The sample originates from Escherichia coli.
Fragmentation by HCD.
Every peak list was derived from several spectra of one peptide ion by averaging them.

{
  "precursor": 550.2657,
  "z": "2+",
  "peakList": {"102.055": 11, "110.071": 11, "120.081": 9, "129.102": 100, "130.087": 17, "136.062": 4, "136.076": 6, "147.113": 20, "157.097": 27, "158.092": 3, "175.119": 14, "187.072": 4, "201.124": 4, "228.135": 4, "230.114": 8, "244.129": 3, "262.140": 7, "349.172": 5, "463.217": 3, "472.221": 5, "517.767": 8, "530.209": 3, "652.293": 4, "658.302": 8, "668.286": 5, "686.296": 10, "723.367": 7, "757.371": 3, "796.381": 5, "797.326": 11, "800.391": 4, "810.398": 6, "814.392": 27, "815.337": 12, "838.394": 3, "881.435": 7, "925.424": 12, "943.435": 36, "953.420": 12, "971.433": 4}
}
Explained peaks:
* 129.102 = a2
* 943.435 = y9
* 814.392 = y8
* 157.097 = b2
* 147.113 = y1
* 130.087 = y1-17
* 953.420 = b10
* 925.424 = y9-18
* 102.055 = E immonium
* 658.302 = y6
* 796.381 = y8-18
* 472.221 = y9^2
* 187.072 = internal EG
* 201.124 = internal VT
* 757.371 = y7
* 463.217 = y9-18^2
Best candidate: GVEGVTSVSDK plus a sodium ion in place of a proton (+21.982 Da), site not determined (confidence 99%)
From protein: Osmotically-inducible protein Y (osmY, P0AFH8) | Protein's organism: Escherichia coli